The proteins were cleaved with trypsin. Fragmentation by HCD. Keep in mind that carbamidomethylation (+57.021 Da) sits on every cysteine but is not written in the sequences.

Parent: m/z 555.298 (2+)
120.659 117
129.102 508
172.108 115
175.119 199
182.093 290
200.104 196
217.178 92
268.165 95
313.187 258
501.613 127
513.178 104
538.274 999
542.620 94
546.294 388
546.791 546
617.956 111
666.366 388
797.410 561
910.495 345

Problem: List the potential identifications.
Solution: QAIMKPHER
Estimated confidence: 99%

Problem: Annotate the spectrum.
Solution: a2+ 172.108, y1+ 175.119, b2-H2O+ 182.093, b2+ 200.104, b3+ 313.187, y4+ 538.274, precursor-H2O++ 546.294, y5+ 666.366, y6+ 797.410, y7+ 910.495

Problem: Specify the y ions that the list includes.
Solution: y1, y4, y5, y6 and y7.

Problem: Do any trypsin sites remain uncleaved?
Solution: No.